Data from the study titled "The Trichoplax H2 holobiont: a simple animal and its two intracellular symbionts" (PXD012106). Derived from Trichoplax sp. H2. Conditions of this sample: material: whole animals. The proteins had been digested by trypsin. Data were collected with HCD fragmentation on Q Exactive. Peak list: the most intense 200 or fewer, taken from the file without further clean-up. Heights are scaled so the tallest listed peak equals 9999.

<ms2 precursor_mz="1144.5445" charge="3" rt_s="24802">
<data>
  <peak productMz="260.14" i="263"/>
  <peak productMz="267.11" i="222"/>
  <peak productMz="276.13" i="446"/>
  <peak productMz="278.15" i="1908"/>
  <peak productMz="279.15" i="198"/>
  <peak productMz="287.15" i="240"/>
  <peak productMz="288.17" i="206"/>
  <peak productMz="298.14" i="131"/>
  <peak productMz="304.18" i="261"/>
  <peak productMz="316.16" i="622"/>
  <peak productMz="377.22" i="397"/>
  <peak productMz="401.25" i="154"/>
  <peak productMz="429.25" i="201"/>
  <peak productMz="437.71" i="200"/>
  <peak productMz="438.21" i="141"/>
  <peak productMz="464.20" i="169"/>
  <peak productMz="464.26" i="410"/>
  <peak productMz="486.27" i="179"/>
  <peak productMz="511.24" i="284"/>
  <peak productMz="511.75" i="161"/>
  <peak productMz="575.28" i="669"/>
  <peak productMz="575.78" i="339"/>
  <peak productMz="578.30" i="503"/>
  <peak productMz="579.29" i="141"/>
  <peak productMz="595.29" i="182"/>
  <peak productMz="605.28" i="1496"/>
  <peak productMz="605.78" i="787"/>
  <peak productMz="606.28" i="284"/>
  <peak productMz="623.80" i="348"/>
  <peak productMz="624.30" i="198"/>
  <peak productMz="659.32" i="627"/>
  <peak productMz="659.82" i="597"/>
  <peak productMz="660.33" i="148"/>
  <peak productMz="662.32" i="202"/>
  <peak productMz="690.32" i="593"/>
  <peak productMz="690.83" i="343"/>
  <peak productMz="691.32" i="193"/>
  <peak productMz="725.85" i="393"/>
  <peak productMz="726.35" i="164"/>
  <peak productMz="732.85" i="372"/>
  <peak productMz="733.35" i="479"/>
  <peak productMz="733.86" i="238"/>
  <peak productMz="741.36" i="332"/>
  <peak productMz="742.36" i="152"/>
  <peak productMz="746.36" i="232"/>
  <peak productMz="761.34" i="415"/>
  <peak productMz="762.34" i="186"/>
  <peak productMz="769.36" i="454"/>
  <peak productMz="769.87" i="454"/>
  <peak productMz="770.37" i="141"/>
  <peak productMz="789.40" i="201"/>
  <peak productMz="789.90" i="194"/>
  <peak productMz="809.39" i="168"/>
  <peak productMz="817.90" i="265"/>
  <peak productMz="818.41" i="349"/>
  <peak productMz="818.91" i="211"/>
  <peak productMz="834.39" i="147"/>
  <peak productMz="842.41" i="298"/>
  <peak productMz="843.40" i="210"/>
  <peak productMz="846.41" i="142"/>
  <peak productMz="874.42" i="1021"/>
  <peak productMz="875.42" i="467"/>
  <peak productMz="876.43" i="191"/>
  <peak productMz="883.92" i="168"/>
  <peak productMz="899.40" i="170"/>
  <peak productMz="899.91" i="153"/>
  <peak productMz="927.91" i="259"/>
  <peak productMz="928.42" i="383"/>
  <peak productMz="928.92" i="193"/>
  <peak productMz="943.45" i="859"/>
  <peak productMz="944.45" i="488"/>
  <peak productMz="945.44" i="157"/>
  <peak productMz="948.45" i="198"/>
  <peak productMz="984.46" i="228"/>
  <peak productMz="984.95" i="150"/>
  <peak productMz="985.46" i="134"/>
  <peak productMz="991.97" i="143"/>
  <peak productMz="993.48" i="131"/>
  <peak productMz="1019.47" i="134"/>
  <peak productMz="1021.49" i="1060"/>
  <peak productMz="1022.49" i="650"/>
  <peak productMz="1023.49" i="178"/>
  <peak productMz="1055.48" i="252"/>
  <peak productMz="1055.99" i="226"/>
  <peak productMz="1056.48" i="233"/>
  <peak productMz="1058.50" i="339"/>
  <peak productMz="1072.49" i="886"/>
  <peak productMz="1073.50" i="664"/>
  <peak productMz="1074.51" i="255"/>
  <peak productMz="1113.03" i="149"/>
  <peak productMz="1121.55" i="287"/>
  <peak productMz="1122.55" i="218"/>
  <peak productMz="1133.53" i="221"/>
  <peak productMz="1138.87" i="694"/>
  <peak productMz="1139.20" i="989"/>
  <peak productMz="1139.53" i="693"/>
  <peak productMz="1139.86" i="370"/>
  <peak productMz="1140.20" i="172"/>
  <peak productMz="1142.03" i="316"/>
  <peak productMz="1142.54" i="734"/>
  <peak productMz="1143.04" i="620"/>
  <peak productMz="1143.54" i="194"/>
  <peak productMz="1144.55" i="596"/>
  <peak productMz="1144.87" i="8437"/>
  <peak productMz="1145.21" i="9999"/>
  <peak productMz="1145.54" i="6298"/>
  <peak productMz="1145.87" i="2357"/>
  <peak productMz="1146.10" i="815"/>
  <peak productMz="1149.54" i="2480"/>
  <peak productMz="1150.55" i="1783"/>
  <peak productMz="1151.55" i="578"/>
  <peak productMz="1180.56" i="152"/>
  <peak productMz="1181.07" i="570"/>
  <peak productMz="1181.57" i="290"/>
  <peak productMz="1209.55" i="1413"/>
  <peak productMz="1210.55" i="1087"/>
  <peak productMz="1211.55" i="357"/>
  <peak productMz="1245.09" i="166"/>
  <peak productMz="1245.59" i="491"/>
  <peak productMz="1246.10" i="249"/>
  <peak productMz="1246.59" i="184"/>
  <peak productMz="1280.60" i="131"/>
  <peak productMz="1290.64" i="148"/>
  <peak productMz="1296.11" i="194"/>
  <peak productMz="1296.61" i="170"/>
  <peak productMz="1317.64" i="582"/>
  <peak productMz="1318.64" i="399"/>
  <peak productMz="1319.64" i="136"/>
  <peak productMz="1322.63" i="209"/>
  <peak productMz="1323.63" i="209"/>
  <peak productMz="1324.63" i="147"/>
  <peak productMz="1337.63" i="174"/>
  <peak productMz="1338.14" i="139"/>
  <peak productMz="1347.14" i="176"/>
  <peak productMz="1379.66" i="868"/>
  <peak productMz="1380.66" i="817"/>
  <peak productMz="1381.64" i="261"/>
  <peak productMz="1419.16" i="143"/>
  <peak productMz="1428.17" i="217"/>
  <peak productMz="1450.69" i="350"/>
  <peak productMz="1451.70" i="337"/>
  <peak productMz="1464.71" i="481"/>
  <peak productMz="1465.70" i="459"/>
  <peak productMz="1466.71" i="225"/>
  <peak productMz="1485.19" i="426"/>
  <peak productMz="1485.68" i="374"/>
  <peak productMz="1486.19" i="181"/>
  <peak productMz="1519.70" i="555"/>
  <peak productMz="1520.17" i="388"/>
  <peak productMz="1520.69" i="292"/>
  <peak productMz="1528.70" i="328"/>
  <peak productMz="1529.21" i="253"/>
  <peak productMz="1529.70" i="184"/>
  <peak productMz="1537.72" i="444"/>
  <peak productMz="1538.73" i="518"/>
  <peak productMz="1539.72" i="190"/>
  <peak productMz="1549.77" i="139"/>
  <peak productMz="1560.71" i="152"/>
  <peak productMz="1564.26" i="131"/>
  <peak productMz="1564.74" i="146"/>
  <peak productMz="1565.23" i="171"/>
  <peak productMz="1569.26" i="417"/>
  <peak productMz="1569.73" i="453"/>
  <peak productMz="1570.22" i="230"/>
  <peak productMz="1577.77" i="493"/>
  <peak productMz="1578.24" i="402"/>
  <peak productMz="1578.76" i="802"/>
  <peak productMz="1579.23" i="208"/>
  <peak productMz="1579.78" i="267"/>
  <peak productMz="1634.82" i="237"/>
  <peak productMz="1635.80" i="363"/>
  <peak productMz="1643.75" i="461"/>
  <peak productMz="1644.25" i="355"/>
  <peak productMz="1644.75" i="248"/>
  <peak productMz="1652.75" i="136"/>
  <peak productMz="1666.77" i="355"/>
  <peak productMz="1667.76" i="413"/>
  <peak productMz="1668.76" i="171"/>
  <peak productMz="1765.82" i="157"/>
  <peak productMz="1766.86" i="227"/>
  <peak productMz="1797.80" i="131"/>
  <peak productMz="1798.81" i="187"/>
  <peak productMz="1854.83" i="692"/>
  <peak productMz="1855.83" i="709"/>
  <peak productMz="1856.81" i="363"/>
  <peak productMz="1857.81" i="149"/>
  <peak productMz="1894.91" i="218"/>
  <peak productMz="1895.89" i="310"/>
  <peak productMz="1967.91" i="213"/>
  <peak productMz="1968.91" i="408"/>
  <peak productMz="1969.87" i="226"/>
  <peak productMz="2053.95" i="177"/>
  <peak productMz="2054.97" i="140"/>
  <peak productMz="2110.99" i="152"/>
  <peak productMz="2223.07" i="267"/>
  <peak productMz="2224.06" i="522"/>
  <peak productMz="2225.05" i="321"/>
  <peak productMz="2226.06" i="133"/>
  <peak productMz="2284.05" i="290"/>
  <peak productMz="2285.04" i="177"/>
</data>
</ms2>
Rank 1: FRC[Carbamidomethyl]PEALFQPAFLGMESAGIHETTYNSVMK - 99%
Elemental formula: C153H231N39O45S3
Explained intensity: 54%
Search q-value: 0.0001
Source protein: Actin (actin, Q7YTV5)
Measured neutral mass: 3430.612 Da
Fragment matches: 278.15 is y2; 377.22 is y3; 464.26 is y4; 578.30 is y5; 741.36 is y6; 842.41 is y7; 943.45 is y8; 1072.49 is y9; 1209.55 is y10; 605.28 is y10²⁺; 1322.63 is y11; 1379.66 is y12; 690.32 is y12²⁺; 1450.69 is y13; 725.85 is y13²⁺; 1537.72 is y14; 769.36 is y14²⁺; 1666.77 is y15; 1797.80 is y16; 899.40 is y16²⁺; 1854.83 is y17; 927.91 is y17²⁺; 1967.91 is y18; 984.46 is y18²⁺; 1142.03 is y21²⁺; 1564.74 is y28²⁺; 304.18 is b2; 464.20 is b3; 761.34 is b6; 874.42 is b7; 437.71 is b7²⁺; 1021.49 is b8; 511.24 is b8²⁺; 1149.54 is b9; 575.28 is b9²⁺; 623.80 is b10²⁺; 1317.64 is b11; 659.32 is b11²⁺; 1464.71 is b12; 732.85 is b12²⁺; 1577.77 is b13; 789.40 is b13²⁺; 1634.82 is b14; 817.90 is b14²⁺; 1894.91 is b16; 1055.48 is b19²⁺; 2223.07 is b20; 1180.56 is b21²⁺; 1245.09 is b22²⁺; 260.14 is y2-H2O; 1519.70 is y14-H2O; 1133.53 is y21-NH3²⁺; 287.15 is b2-NH3; 809.39 is b14-NH3²⁺; 1337.63 is b24-NH3²⁺; 1419.16 is b25-NH3²⁺; 1121.55 is a9; 1138.87 is precursor-NH3³⁺; 1144.55 is precursor³⁺; 267.11 is internal-HE; 276.13 is internal-FQ; 298.14 is internal-PEA; 316.16 is internal-PAF; 429.25 is internal-PAFL; 486.27 is internal-LFQP; 279.15 is y2 isotope; 438.21 is b7²⁺ isotope; 511.75 is b8²⁺ isotope; 575.78 is b9²⁺ isotope; 605.78 is y10²⁺ isotope; 606.28 is y10²⁺ 2nd isotope; 624.30 is b10²⁺ isotope; 659.82 is b11²⁺ isotope; 660.33 is b11²⁺ 2nd isotope; 690.83 is y12²⁺ isotope; 726.35 is y13²⁺ isotope; 733.35 is b12²⁺ isotope; 733.86 is b12²⁺ 2nd isotope; 742.36 is y6 isotope; 762.34 is b6 isotope; 769.87 is y14²⁺ isotope; 770.37 is y14²⁺ 2nd isotope; 789.90 is b13²⁺ isotope; 818.41 is b14²⁺ isotope; 818.91 is b14²⁺ 2nd isotope; 843.40 is y7 isotope; 875.42 is b7 isotope; 876.43 is b7 2nd isotope; 899.91 is y16²⁺ isotope; 928.42 is y17²⁺ isotope; 928.92 is y17²⁺ 2nd isotope; 944.45 is y8 isotope; 1022.49 is b8 isotope; 1023.49 is b8 2nd isotope; 1073.50 is y9 isotope; 1122.55 is a9 isotope; 1139.20 is precursor-NH3³⁺ isotope; 1139.53 is precursor-NH3³⁺ 2nd isotope; 1142.54 is y21²⁺ isotope; 1143.04 is y21²⁺ 2nd isotope; 1143.54 is y21²⁺ 3rd isotope; 1150.55 is b9 isotope; 1151.55 is b9 2nd isotope; 1210.55 is y10 isotope; 1211.55 is y10 2nd isotope; 1318.64 is b11 isotope; 1319.64 is b11 2nd isotope; 1323.63 is y11 isotope; 1324.63 is y11 2nd isotope; 1338.14 is b24-NH3²⁺ isotope; 1380.66 is y12 isotope; 1451.70 is y13 isotope; 1465.70 is b12 isotope; 1466.71 is b12 2nd isotope; 1520.69 is y14-H2O isotope; 1538.73 is y14 isotope; 1539.72 is y14 2nd isotope; 1565.23 is y28²⁺ isotope; 1578.76 is b13 isotope; 1798.81 is y16 isotope; 1855.83 is y17 isotope; 1968.91 is y18 isotope